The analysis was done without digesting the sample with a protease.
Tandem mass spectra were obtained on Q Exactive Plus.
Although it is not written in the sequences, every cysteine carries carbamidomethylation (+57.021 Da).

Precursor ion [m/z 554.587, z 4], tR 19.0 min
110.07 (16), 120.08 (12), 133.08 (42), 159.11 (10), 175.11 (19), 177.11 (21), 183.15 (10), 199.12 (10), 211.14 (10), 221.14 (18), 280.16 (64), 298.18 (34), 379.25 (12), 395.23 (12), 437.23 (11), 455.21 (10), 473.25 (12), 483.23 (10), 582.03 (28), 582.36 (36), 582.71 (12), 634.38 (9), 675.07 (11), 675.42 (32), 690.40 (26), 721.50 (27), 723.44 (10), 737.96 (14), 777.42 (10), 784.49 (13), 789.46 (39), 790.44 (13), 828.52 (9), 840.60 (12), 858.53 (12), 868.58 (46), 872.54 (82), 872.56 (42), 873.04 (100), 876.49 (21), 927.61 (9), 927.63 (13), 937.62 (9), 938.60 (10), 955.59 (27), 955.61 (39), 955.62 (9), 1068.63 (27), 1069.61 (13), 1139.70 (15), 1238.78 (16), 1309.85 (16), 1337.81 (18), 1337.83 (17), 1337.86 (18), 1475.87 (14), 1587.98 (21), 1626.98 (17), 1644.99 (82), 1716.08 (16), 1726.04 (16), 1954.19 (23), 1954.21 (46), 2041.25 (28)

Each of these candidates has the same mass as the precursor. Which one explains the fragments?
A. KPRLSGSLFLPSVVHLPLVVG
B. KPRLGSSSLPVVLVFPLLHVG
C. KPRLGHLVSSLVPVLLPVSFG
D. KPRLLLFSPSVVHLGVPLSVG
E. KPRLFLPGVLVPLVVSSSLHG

It's D: KPRLLLFSPSVVHLGVPLSVG.

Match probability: 0.99
Annotated peaks: {"110.07": "imm H", "120.08": "imm F", "175.11": "y2", "280.16": "internal PLS-H2O", "298.18": "internal PLS", "582.03": "b16^3+", "582.36": "b16^3+ isotope", "721.50": "b6", "723.44": "y8-H2O", "737.96": "b13^2+", "868.58": "b7", "872.54": "b16^2+", "873.04": "b16^2+ isotope", "927.61": "a8", "938.60": "b8-NH3", "955.61": "b8", "1139.70": "b10", "1238.78": "b11", "1337.83": "b12", "1587.98": "b14", "1626.98": "b15-H2O", "1644.99": "b15", "1726.04": "b16-H2O", "1954.19": "b18", "2041.25": "b19"}